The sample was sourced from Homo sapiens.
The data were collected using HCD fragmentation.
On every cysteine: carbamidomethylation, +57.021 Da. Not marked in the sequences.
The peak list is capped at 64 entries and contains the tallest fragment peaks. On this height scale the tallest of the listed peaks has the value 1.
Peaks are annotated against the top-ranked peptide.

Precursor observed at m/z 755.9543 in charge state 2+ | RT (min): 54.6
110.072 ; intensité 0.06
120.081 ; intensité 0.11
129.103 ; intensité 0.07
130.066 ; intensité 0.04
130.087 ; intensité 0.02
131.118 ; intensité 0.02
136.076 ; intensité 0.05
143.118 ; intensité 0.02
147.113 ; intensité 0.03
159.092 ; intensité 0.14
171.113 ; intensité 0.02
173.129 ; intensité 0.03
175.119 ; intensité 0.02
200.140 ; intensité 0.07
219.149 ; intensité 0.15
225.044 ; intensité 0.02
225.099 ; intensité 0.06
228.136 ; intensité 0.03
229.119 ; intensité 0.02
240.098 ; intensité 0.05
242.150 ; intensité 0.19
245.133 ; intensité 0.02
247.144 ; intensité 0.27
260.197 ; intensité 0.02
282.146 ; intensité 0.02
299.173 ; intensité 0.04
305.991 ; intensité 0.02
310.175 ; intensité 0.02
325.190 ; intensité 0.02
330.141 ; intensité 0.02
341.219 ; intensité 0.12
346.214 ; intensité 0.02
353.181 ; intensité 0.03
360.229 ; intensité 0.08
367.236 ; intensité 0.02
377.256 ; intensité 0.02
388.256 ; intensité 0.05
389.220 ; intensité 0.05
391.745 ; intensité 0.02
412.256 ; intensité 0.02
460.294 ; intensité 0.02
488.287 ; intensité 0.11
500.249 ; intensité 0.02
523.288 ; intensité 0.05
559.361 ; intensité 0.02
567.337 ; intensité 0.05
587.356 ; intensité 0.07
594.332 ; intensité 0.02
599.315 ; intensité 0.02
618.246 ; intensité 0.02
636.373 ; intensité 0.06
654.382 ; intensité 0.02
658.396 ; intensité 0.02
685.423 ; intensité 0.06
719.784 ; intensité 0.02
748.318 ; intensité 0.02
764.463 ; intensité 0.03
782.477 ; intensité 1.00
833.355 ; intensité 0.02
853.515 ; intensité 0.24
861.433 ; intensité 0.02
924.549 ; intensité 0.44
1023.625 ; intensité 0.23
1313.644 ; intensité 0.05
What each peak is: 147.11 = y1, 260.20 = y2, 388.26 = y3, 685.42 = y6, 782.48 = y7, 391.75 = y7^2+, 853.52 = y8, 924.55 = y9, 1023.63 = y10, 247.14 = b2, 360.23 = b3, 488.29 = b4, 587.36 = b5, 658.40 = b6, 129.10 = y1-H2O, 130.09 = y1-NH3, 764.46 = y7-H2O, 567.34 = y11-H2O^2+, 219.15 = a2, 460.29 = a4, 559.36 = a5, 143.12 = int. VA-CO, 171.11 = int. VA, 200.14 = int. QV-CO, 228.14 = int. QV, 242.15 = int. LQ, 282.15 = int. PPS, 299.17 = int. QVA, 341.22 = int. VLQ, 353.18 = int. APPS, 412.26 = int. LQVA, 523.29 = int. PPSIQ, 636.37 = int. PPSIQI, 120.08 = Imm-F
Possible identities:
1. FVLQVAAPPSIQIK (99%)
Modified residues: none; Molecular formula: C72H119N17O18; Calculated mass: 1509.8919 Da; Mass error: +1.4 ppm; Explained intensity: 80%; Species: Homo sapiens; Neutral mass: 1509.894 Da